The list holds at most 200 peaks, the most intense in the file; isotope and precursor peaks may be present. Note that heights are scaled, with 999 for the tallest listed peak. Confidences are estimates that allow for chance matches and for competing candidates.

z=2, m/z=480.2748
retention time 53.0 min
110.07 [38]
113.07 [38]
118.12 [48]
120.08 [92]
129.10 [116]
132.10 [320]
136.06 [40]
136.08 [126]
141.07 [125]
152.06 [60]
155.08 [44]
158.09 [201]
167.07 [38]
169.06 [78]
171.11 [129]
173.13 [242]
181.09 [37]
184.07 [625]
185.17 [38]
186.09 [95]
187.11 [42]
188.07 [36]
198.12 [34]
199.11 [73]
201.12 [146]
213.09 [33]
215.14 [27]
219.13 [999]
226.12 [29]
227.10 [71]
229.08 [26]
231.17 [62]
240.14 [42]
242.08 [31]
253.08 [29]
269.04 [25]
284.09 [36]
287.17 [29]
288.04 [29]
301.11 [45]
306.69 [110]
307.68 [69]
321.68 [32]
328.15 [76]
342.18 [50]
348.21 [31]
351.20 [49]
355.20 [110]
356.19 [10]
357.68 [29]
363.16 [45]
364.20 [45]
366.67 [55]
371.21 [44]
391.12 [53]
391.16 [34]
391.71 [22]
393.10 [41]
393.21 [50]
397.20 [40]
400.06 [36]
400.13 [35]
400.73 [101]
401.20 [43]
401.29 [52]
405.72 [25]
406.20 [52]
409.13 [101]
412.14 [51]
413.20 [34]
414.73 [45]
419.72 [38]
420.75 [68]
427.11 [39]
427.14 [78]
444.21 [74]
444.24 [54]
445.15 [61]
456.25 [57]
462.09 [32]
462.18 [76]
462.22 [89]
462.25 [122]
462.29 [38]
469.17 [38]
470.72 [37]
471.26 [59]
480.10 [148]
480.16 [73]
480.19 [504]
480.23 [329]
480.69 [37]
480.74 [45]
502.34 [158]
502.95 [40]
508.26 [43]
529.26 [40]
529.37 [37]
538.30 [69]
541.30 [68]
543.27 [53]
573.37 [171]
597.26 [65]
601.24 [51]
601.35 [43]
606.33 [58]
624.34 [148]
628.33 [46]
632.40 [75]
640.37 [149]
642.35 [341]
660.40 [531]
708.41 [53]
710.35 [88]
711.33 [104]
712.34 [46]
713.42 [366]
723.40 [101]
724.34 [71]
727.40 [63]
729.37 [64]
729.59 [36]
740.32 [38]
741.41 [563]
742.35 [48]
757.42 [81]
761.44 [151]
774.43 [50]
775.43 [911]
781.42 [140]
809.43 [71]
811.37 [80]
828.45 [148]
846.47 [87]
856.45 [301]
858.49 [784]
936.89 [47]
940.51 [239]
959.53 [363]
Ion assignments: y1+ at 132.10, a2+ at 171.11, b2+ at 199.11, y2-H2O+ at 201.12, y2+ at 219.13, b6++ at 321.68, b3+ at 328.15, internal-PEK at 355.20, b7++ at 371.21, b8-H2O++ at 405.72, b8++ at 414.73, y8-H2O++ at 420.75, b4+ at 456.25, internal-PEKSV at 541.30, b5+ at 543.27, b6-H2O+ at 624.34, y6+ at 632.40, internal-PEKSVV at 640.37, b6+ at 642.35, a7+ at 713.42, b7-H2O+ at 723.40, b7+ at 741.41, y7+ at 761.44, b8+ at 828.45, y8+ at 858.49
Peptide: TPEKSVVSL [high]
Mods: none | Precursor mass error: +1.6 ppm | Bond coverage: 8 of 8 | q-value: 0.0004 | Source protein: H(+)/Cl(-) exchange transporter 7 (CLCN7, P51798) | Protein's organism: Homo sapiens | Measured neutral mass: 958.535 Da
Looks chimeric with: NADSATRLL, charge 2, m/z 480.76; its peaks: b2+ at 186.09, b3+ at 301.11, y3+ at 401.29, y4+ at 502.34, y5+ at 573.37, y6+ at 660.40, y7+ at 775.43, y8+ at 846.47

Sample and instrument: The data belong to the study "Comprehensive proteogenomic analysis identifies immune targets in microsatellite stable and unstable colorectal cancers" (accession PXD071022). Sample species: Homo sapiens. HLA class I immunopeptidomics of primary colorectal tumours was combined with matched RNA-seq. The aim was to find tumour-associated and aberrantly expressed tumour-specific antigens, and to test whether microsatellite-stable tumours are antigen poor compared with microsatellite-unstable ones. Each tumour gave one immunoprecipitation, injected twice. Conditions of this sample: material: primary tumor tissue (rectum); clinical group: rectum adenocarcinoma; extract: HLA class I peptides (W6/32 immunoprecipitation). The peptides under study were measured in the absence of a protease digestion step. Mass spectrometer used: Orbitrap Ascend.